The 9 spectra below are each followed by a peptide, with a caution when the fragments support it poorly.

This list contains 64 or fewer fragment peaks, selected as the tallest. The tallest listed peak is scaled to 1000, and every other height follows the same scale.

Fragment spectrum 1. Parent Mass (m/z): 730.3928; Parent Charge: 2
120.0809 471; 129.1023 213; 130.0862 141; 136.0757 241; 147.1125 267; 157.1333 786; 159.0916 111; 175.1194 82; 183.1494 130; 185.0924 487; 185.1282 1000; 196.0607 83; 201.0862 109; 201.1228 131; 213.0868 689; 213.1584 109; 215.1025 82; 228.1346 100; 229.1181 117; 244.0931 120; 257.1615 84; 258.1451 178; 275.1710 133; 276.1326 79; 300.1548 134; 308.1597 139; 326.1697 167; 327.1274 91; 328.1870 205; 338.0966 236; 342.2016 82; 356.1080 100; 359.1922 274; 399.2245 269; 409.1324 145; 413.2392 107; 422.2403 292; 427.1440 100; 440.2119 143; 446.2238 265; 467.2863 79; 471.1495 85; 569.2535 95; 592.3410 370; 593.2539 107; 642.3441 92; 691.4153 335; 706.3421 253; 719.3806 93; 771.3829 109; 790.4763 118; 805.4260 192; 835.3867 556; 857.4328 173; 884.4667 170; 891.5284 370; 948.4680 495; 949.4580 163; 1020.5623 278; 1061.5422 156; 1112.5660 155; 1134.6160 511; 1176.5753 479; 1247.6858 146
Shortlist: none found

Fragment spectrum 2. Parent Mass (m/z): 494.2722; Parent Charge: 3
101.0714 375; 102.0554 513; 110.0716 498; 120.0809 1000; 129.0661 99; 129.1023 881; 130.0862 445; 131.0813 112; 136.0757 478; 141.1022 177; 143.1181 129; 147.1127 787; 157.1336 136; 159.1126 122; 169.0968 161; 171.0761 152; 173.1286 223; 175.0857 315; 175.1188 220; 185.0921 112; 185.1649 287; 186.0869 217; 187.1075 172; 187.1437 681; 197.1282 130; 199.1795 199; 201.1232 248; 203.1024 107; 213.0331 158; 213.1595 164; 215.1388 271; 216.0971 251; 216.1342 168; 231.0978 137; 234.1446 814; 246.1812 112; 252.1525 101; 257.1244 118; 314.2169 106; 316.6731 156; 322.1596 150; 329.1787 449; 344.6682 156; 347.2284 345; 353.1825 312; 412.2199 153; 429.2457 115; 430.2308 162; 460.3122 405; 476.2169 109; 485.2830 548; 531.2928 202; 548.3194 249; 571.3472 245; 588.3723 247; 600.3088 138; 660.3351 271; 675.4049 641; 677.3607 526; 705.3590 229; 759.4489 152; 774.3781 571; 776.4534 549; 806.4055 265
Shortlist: {"K[+57.0215]KDFETSQLLSK": "35%", "KK[+57.0215]DFETSQLLSK": "35%"}
Too few site-determining ions to place the modification firmly.
Peak labels (first sequence): 147.1127 is y1; 234.1446 is y2; 347.2284 is y3; 460.3122 is y4; 588.3723 is y5; 675.4049 is y6; 776.4534 is y7; 314.2169 is b2; 429.2457 is b3; 705.3590 is b5; 353.1825 is b5++; 806.4055 is b6; 129.1023 is y1-H2O; 130.0862 is y1-NH3; 216.1342 is y2-H2O; 571.3472 is y5-NH3; 412.2199 is b3-NH3; 344.6682 is b5-NH3++; 677.3607 is a5; 430.2308 is int(TSQL); 101.0714 is imm. Q; 102.0554 is imm. E; 120.0809 is imm. F

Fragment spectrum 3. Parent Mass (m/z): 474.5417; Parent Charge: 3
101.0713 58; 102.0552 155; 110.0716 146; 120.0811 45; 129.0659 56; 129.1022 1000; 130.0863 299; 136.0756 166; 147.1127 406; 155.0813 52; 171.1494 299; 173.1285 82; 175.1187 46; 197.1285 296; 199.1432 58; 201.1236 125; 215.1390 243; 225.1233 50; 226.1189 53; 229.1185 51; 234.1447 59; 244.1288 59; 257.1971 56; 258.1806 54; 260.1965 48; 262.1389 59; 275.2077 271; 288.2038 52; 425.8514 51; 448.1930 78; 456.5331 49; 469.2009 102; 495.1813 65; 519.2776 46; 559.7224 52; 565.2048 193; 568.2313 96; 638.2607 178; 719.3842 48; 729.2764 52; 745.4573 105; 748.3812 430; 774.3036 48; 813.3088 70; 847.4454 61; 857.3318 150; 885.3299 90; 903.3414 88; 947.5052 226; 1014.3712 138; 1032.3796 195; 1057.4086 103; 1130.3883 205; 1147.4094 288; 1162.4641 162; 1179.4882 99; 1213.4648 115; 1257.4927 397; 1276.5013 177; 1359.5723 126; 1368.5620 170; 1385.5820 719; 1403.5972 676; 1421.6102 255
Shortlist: {"ELTYQTEEDKK with a calcium ion in place of two protons (+37.947 Da); the site is not settled": "90%"}
Peak labels: 147.1127 is y1; 275.2077 is y2; 519.2776 is y4; 1179.4882 is y9; 903.3414 is b7; 1032.3796 is b8; 1147.4094 is b9; 638.2607 is b10++; 129.1022 is y1-H2O; 130.0863 is y1-NH3; 257.1971 is y2-H2O; 258.1806 is y2-NH3; 1162.4641 is y9-NH3; 225.1233 is b2-H2O; 885.3299 is b7-H2O; 1014.3712 is b8-H2O; 1130.3883 is b9-NH3; 1257.4927 is b10-H2O; 102.0552 is a1; 215.1390 is a2; 1421.6102 is p; 101.0713 is imm. Q; 136.0756 is imm. Y

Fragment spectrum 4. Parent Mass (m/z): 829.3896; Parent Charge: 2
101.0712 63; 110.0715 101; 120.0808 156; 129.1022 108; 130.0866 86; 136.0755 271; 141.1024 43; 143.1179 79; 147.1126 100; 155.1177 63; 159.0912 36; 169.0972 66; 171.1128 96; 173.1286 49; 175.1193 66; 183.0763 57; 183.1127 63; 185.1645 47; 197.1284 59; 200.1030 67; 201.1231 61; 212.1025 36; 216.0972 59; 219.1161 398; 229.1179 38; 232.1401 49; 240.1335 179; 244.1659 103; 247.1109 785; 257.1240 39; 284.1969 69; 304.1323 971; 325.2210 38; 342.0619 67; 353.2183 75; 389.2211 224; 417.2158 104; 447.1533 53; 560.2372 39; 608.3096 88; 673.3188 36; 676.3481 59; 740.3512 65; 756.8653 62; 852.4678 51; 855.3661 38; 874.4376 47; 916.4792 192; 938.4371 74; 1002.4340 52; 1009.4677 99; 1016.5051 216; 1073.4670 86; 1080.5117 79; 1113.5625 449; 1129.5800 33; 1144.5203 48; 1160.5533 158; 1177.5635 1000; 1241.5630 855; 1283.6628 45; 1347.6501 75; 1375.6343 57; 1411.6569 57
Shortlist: {"M[+15.9949]VGLPAAFDMM[+31.9898]LTGR": "50%", "M[+15.9949]VGLPAAFDM[+31.9898]MLTGR": "40%"}
Too few site-determining ions to place the modification firmly.
Protein's organism: Danio rerio
Peak labels (first sequence): 175.1193 is y1; 232.1401 is y2; 740.3512 is y6; 855.3661 is y7; 1002.4340 is y8; 1073.4670 is y9; 1144.5203 is y10; 1241.5630 is y11; 1411.6569 is y13; 247.1109 is b2; 304.1323 is b3; 417.2158 is b4; 183.1127 is b2-CH4SO; 240.1335 is b3-CH4SO; 353.2183 is b4-CH4SO; 219.1161 is a2; 389.2211 is a4; 141.1024 is int(PA-CO); 143.1179 is int(GL-CO); 169.0972 is int(PA); 171.1128 is int(GL); 120.0808 is imm. F

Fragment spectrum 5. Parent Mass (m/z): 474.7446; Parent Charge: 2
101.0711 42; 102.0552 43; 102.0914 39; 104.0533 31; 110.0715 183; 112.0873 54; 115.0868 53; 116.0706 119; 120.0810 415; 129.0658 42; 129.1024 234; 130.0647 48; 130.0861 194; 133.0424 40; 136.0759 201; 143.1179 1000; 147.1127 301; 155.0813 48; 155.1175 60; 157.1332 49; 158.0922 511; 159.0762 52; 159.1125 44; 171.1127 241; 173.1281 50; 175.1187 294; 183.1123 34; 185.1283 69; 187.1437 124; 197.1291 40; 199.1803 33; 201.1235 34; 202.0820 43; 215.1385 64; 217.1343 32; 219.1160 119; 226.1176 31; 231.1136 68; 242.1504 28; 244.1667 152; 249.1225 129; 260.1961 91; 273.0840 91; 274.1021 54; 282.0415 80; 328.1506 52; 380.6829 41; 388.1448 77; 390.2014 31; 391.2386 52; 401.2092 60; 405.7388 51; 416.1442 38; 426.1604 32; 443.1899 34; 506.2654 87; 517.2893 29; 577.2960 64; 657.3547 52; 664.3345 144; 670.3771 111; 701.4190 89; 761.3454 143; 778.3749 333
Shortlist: {"GLNSADMLK": "99%"}
Chemical formula: C39H69N11O14S
Backbone bonds with an ion: 7 of 8
Cleavage: one end was not made by the enzyme
Peak labels: 147.1127 is y1; 260.1961 is y2; 391.2386 is y3; 506.2654 is y4; 577.2960 is y5; 664.3345 is y6; 778.3749 is y7; 171.1127 is b2; 129.1024 is y1-H2O; 130.0861 is y1-NH3; 761.3454 is y7-NH3; 380.6829 is y7-H2O++; 143.1179 is a2; 274.1021 is int(SAD); 388.1448 is int(NSAD); 104.0533 is imm. M

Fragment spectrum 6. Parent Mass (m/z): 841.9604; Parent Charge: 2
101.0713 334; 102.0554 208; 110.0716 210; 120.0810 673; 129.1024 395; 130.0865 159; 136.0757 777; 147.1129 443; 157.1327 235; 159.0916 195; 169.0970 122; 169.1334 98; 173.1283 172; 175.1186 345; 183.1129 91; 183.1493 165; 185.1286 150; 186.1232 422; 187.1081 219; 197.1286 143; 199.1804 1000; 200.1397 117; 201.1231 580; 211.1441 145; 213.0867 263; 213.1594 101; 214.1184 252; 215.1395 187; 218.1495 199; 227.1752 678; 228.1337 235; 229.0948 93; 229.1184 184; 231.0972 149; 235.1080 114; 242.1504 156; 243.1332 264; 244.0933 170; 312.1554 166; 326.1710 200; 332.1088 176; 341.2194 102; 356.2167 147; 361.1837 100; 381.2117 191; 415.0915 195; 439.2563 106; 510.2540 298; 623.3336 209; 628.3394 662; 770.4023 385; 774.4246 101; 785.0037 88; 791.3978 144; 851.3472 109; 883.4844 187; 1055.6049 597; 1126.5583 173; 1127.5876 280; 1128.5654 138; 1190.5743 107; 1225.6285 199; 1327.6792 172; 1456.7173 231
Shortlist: {"LLETVDQLFLEYAK selected as M+1": "99%"}
Chemical formula: C79H124N16O24
Backbone bonds with an ion: 11 of 13
Protein's organism: Danio rerio
Peak labels: 147.1129 is y1; 218.1495 is y2; 381.2117 is y3; 510.2540 is y4; 623.3336 is y5; 770.4023 is y6; 883.4844 is y7; 1126.5583 is y9; 1225.6285 is y10; 227.1752 is b2; 356.2167 is b3; 129.1024 is y1-H2O; 130.0865 is y1-NH3; 200.1397 is y2-H2O; 201.1231 is y2-NH3; 439.2563 is b4-H2O; 199.1804 is a2; 213.0867 is int(ET-H2O); 215.1395 is int(LE-CO); 231.0972 is int(ET); 235.1080 is int(YA); 242.1504 is int(QL); 243.1332 is int(LE); 244.0933 is int(DQ); 101.0713 is imm. Q; 102.0554 is imm. E; 120.0810 is imm. F; 136.0757 is imm. Y

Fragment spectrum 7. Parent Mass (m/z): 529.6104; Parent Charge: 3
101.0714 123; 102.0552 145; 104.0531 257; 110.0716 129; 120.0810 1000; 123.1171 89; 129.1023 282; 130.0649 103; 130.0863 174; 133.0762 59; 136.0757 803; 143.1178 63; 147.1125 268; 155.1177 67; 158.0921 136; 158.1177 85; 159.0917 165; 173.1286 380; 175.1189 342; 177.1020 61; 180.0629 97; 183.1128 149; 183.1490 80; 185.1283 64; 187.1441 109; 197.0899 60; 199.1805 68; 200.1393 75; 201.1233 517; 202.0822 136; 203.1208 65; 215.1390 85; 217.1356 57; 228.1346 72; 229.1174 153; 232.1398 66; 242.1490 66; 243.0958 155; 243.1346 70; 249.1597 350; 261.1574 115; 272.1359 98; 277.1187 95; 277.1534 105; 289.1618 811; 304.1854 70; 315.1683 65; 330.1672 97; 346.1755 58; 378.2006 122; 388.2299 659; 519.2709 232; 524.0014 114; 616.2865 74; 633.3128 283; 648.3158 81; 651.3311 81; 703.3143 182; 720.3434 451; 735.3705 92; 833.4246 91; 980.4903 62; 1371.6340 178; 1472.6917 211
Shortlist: {"LYTVEFLSNMVGGR selected as M+1": "90%"}
Chemical formula: C71H112N18O21S
Backbone bonds with an ion: 11 of 13
Protein's organism: Danio rerio
Peak labels: 175.1189 is y1; 232.1398 is y2; 289.1618 is y3; 388.2299 is y4; 519.2709 is y5; 633.3128 is y6; 720.3434 is y7; 833.4246 is y8; 980.4903 is y9; 277.1534 is b2; 378.2006 is b3; 158.0921 is y1-NH3; 272.1359 is y3-NH3; 616.2865 is y6-NH3; 703.3143 is y7-NH3; 735.3705 is b6-H2O; 249.1597 is a2; 173.1286 is int(TV-CO); 183.1128 is int(TV-H2O); 201.1233 is int(TV); 202.0822 is int(SN); 229.1174 is int(VE); 261.1574 is int(FL); 277.1187 is int(EF); 330.1672 is int(TVE); 102.0552 is imm. E; 104.0531 is imm. M; 120.0810 is imm. F; 136.0757 is imm. Y

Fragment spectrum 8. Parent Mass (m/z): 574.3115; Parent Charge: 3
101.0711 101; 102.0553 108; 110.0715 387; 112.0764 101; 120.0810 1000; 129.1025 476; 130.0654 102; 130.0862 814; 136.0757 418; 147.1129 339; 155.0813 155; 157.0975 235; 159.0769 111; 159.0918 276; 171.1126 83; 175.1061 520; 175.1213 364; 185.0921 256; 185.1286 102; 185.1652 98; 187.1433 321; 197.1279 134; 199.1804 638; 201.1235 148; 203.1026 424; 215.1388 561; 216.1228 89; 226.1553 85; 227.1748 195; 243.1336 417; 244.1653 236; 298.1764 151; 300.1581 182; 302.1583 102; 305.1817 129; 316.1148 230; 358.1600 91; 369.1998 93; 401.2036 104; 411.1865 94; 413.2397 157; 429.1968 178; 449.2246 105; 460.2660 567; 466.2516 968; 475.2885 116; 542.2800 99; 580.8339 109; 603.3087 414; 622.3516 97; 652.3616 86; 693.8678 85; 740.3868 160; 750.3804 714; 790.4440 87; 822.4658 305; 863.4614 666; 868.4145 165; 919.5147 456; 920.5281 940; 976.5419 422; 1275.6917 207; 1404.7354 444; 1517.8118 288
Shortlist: {"TTIEDALLLFHPGHR selected as M+1": "99%"}
Chemical formula: C78H122N22O22
Backbone bonds with an ion: 11 of 14
Protein's organism: Danio rerio
Peak labels: 175.1213 is y1; 369.1998 is y3; 466.2516 is y4; 603.3087 is y5; 302.1583 is y5++; 750.3804 is y6; 863.4614 is y7; 976.5419 is y8; 580.8339 is y10++; 1275.6917 is y11; 1404.7354 is y12; 1517.8118 is y13; 203.1026 is b2; 449.2246 is y4-NH3; 693.8678 is y12-H2O++; 185.0921 is b2-H2O; 298.1764 is b3-H2O; 175.1061 is a2; 155.0813 is int(PG); 185.1286 is int(AL); 187.1433 is int(TI-CO); 197.1279 is int(TI-H2O); 199.1804 is int(LL-CO); 215.1388 is int(TI); 227.1748 is int(LL); 243.1336 is int(IE); 316.1148 is int(EDA); 358.1600 is int(IED); 413.2397 is int(DALL); 429.1968 is int(IEDA); 102.0553 is imm. E; 110.0715 is imm. H; 120.0810 is imm. F

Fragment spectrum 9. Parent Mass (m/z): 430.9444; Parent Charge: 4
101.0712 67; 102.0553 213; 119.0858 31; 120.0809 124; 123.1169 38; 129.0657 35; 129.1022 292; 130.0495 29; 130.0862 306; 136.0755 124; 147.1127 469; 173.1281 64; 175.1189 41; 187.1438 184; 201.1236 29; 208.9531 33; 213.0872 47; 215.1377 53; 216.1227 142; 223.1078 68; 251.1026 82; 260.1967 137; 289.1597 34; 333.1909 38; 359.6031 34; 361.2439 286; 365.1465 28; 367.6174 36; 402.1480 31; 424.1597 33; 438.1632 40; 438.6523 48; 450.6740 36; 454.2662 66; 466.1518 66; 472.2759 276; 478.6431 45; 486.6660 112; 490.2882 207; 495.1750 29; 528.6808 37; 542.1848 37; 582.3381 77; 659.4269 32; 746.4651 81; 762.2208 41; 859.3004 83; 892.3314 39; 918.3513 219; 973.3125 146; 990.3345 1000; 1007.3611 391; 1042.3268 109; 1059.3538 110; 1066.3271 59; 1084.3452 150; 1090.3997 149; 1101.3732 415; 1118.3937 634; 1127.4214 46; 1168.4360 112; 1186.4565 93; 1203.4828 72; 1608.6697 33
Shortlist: {"NSYEETLDQLETLK and a calcium ion in place of two protons (+37.947 Da), position not fixed by the fragments": "90%"}
Peak labels: 147.1127 is y1; 260.1967 is y2; 361.2439 is y3; 490.2882 is y4; 365.1465 is b3; 762.2208 is b6; 990.3345 is b8; 1118.3937 is b9; 129.1022 is y1-H2O; 130.0862 is y1-NH3; 472.2759 is y4-H2O; 973.3125 is b8-NH3; 1101.3732 is b9-NH3; 1090.3997 is a9; 187.1438 is int(TL-CO); 215.1377 is int(TL); 223.1078 is int(SY-CO); 251.1026 is int(SY); 101.0712 is imm. Q; 102.0553 is imm. E; 136.0755 is imm. Y

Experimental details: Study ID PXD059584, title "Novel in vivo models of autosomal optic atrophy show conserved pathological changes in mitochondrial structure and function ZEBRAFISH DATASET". In terms of species, the sample is from Danio rerio. The proteins had been digested by trypsin. Acquired on Q Exactive. Note that fragments of known charge are reported as if singly charged.